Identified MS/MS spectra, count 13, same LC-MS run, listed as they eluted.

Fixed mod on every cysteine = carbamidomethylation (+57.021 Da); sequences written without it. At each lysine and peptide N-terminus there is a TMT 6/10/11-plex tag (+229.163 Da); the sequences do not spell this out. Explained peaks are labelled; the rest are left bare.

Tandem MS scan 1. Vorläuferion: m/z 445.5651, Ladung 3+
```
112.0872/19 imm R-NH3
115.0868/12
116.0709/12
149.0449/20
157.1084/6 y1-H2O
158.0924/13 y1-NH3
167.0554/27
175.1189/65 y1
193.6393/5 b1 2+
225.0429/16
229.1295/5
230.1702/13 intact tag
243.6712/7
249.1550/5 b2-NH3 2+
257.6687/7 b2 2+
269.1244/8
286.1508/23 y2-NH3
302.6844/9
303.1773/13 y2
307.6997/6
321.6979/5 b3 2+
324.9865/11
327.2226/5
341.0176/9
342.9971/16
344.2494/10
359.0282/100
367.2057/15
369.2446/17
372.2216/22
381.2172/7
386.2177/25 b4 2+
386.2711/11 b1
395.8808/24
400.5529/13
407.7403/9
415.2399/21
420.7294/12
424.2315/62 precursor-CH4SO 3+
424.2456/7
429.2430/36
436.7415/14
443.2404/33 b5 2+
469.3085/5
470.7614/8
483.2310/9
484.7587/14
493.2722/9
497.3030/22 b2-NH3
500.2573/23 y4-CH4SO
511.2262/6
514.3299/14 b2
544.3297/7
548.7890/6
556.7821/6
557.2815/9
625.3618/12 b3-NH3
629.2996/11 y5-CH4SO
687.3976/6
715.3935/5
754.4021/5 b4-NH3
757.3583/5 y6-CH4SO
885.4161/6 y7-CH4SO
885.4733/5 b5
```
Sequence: RQQENM[+15.9949]QR (0.99)

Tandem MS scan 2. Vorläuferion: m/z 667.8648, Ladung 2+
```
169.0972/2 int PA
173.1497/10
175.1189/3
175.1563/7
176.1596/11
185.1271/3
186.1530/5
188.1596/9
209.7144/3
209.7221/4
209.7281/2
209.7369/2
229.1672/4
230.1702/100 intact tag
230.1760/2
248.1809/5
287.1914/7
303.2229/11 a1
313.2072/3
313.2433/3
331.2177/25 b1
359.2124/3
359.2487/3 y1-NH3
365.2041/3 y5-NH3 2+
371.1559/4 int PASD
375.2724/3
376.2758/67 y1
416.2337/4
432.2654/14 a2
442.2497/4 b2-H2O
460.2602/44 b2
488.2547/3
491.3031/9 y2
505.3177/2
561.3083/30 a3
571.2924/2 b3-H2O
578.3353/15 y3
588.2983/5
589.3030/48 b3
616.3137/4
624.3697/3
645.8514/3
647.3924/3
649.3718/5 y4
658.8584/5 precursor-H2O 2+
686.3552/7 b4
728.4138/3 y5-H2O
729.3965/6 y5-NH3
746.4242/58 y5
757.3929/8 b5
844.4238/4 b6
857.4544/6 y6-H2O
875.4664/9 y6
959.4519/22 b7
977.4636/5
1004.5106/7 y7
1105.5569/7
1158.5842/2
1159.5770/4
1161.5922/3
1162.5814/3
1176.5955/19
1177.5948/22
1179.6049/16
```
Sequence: TEEPASDK (0.99)

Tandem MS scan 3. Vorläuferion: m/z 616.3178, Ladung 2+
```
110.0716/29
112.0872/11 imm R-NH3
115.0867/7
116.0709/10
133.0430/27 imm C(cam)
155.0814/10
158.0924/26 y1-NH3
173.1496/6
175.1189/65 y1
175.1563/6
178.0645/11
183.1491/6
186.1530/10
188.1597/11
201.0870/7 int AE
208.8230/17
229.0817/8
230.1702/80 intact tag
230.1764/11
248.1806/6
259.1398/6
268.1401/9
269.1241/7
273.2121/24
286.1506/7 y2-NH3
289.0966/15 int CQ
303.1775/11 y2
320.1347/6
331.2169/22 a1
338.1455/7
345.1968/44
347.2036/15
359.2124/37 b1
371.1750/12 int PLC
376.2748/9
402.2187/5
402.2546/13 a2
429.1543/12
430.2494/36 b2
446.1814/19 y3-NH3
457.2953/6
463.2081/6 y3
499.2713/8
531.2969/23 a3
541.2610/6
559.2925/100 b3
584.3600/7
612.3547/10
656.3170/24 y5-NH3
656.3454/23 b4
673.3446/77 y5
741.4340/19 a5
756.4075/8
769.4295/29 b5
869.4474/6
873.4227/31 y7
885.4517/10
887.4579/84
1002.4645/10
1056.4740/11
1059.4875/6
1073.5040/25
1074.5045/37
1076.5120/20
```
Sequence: EAEPLCQR (0.99)

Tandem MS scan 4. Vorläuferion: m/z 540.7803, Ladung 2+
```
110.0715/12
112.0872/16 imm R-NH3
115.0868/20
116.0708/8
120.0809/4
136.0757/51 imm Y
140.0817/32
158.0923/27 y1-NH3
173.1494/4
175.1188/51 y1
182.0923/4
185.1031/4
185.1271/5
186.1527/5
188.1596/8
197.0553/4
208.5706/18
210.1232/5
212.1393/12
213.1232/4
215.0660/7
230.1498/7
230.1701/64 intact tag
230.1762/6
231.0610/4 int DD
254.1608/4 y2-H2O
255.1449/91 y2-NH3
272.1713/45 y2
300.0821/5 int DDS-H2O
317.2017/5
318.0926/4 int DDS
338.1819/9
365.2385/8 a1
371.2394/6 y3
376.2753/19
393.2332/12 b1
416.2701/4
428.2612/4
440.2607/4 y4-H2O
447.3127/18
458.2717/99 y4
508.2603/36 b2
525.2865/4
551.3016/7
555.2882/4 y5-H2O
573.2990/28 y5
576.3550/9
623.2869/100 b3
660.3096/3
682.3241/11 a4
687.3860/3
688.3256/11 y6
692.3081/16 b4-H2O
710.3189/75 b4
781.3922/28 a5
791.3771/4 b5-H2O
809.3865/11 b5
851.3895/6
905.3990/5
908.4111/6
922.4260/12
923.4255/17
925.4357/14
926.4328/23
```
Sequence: YDDSVPR (0.99)

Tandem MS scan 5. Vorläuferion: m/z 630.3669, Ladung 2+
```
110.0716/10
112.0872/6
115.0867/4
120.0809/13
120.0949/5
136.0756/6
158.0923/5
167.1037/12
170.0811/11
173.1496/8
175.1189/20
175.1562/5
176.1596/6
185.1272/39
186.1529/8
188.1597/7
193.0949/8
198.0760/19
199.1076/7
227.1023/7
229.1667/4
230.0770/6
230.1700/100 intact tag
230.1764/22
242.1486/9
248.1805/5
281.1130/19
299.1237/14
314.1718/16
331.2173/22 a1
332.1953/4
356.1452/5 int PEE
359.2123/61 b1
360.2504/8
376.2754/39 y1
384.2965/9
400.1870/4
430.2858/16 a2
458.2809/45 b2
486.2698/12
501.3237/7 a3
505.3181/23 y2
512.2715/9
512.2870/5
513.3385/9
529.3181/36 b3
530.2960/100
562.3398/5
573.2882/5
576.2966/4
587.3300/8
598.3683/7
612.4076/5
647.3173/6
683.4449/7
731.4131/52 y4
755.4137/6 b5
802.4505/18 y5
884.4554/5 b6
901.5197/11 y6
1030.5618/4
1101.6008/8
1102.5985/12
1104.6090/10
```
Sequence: EVAPEEK (0.99)

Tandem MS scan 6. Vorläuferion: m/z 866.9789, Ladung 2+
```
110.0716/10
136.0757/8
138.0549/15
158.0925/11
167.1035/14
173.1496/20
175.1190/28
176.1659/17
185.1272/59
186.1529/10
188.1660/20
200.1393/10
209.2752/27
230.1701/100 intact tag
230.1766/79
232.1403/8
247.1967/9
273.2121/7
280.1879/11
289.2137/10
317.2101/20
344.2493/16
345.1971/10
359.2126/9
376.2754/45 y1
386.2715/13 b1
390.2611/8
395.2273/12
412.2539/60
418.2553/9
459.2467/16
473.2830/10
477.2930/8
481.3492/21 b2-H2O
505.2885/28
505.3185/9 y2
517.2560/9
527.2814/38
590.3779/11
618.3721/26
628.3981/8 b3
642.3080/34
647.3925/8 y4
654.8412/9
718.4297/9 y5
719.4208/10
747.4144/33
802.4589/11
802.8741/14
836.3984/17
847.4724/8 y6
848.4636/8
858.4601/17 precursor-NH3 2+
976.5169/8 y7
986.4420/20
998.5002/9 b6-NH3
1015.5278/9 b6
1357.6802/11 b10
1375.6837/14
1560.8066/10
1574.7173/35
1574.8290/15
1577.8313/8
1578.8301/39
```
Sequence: RLEEEEAAAEK (0.90)

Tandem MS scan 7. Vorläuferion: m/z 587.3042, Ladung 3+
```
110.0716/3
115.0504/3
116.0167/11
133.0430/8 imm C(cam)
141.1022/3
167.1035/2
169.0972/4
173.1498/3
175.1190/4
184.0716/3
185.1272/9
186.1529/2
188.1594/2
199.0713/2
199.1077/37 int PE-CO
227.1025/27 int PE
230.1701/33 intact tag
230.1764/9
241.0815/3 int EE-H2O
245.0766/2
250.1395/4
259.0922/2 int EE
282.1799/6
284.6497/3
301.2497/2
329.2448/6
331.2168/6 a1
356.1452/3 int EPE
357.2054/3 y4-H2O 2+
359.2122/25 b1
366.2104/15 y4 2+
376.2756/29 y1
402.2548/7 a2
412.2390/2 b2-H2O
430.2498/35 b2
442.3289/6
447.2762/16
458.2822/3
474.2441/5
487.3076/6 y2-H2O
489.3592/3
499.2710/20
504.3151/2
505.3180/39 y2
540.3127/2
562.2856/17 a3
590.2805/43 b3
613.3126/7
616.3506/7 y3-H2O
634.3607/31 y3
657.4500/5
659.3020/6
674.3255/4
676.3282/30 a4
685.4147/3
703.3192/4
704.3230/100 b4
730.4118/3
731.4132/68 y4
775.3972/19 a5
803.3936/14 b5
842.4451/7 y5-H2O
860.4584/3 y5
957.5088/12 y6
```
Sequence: EACNVPEPEEK (0.99)

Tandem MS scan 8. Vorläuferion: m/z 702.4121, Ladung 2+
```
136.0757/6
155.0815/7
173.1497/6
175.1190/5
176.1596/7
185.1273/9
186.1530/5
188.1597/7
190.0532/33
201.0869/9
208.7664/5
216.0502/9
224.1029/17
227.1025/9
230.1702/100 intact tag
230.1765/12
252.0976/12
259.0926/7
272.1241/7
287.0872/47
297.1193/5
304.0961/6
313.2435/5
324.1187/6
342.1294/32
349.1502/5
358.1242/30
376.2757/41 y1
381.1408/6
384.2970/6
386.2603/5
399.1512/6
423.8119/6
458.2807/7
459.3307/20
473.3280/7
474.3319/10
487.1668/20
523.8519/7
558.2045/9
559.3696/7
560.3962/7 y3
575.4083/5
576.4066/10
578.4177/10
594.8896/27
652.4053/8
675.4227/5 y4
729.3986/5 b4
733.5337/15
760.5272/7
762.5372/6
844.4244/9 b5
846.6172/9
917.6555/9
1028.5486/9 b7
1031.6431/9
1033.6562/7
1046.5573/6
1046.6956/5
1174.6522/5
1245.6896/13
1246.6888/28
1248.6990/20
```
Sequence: EQIEDLAK (0.85)

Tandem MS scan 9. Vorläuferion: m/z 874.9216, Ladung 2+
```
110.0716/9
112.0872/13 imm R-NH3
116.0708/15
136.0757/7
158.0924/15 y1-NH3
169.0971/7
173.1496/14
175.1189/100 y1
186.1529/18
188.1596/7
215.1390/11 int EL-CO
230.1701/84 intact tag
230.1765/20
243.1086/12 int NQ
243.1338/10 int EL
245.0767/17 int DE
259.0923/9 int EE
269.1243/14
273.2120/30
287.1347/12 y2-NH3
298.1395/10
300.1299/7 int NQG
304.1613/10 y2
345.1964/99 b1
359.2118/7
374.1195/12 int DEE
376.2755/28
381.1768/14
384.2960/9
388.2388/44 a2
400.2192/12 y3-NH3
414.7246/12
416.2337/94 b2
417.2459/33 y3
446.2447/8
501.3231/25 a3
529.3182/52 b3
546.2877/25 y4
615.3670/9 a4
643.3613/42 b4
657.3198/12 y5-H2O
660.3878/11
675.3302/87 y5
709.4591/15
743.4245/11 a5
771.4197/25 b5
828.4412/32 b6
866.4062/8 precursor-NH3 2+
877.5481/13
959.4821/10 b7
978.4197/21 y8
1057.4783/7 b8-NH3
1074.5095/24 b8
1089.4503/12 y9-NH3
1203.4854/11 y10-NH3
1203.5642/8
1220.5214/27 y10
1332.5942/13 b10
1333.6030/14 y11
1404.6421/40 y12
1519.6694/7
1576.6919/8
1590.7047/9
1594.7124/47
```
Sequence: DAINQGMDEELER (0.99)

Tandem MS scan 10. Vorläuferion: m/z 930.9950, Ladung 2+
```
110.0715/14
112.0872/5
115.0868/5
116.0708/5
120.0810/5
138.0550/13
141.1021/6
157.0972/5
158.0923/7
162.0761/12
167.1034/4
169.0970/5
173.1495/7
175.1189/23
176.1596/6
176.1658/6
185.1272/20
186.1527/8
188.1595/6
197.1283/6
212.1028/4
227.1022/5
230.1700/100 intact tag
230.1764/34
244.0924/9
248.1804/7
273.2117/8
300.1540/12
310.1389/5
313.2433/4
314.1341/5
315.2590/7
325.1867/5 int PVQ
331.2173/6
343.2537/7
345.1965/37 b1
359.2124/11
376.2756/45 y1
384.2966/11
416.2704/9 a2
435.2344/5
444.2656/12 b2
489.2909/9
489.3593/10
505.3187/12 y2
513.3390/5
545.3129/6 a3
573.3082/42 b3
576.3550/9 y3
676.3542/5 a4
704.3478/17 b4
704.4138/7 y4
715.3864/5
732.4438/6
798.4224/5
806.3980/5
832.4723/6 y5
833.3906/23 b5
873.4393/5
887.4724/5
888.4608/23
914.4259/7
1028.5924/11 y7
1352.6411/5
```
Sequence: DVEMEPVQQAEK (0.99)

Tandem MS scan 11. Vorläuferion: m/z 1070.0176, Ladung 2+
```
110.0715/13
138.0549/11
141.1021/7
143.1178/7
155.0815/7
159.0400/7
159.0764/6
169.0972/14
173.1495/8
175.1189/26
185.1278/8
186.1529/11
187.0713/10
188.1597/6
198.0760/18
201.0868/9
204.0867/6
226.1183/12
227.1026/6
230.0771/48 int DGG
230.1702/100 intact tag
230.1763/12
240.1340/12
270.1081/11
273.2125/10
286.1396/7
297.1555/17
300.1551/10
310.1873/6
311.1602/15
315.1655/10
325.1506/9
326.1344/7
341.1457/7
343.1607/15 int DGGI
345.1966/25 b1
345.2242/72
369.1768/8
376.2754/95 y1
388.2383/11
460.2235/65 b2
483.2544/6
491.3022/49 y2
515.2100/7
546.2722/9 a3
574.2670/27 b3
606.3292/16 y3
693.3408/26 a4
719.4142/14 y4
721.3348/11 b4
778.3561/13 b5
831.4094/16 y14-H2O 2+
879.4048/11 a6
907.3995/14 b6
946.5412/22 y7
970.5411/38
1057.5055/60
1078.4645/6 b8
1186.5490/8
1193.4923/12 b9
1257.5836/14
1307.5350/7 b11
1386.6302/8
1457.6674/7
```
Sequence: DDNFGEGNDGGILDDK (0.99)

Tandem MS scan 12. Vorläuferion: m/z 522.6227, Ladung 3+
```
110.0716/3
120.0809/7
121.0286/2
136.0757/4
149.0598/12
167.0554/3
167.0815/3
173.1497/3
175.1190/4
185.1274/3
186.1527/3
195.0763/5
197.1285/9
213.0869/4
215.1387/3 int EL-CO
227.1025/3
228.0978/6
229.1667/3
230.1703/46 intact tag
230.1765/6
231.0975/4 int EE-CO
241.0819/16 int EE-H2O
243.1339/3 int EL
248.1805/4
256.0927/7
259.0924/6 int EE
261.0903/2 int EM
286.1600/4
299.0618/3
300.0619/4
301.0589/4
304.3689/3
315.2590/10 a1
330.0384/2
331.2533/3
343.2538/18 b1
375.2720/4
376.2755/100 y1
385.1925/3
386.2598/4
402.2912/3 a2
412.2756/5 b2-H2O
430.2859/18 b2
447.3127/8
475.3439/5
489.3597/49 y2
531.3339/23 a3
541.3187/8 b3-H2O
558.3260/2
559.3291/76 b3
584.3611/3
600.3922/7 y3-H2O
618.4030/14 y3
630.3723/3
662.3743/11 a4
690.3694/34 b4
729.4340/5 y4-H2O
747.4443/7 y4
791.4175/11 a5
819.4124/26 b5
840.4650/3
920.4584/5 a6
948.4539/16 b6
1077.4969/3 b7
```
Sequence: ISEMEEELK (0.99)

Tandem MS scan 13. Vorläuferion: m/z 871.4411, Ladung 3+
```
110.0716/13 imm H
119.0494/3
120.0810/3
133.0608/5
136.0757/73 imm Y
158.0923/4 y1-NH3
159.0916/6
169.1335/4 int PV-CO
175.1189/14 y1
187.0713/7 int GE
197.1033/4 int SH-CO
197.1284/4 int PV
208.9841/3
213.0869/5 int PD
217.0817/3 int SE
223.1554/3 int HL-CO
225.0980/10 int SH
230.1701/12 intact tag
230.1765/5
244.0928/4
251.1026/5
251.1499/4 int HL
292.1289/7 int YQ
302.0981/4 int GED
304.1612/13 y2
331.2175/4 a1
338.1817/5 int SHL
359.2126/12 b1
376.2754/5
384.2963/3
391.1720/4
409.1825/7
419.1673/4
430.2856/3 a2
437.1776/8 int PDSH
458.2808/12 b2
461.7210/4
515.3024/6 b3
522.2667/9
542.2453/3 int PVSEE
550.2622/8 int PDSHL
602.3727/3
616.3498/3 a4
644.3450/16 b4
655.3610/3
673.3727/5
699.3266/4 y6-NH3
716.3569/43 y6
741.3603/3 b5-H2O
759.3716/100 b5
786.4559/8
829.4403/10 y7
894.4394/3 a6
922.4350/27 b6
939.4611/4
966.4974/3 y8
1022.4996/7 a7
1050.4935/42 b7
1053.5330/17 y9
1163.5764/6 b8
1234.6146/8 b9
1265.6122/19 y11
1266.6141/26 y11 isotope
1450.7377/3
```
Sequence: EVGEDYQIAIPDSHLPVSEER (0.99)

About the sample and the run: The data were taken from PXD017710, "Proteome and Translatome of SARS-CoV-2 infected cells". Sample: Homo sapiens. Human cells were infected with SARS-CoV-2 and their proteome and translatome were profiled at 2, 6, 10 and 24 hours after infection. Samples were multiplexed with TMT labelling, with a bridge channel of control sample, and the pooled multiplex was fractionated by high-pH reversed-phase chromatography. The sample: run type: fraction series; material: cells; fraction: 1. The protein sample was treated with trypsin for digestion. These are HCD spectra acquired on Q Exactive HF.